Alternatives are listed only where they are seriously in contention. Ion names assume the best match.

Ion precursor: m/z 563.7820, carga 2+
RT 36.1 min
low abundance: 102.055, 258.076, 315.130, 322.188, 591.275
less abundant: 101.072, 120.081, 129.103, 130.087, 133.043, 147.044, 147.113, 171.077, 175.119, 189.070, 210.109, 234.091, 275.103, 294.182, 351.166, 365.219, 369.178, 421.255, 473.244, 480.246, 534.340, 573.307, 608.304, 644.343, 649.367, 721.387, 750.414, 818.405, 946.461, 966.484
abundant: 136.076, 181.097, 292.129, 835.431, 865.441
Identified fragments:
101.07	Q immonium
120.08	F immonium
129.10	y1-H2O
130.09	y1-NH3
136.08	Y immonium
147.11	y1
275.10	b2-NH3
292.13	b2
294.18	y2
315.13	QDA internal
365.22	y3
473.24	y8-H2O++
480.25	y4
591.28	y5-NH3
608.30	y5
721.39	y6
818.41	y7-NH3
835.43	y7
946.46	y8-NH3
Plausible peptides:
1. YQNLQDAFK: 99%
PTMs: none
Matched intensity: 60%
Cleavages seen: 7 of 8
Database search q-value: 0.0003
Neutral mass: 1125.549 Da
Peptide ends: one end was not made by the enzyme
Residues the ladder does not order: Y1-Q2

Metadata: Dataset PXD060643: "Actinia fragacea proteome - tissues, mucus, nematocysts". The specimen is from Actinia fragacea. Experimental condition: extract: SDT buffer protein extract, trypsin digest. Protease: trypsin. MS instrument: Q Exactive HF | fragmentation: HCD.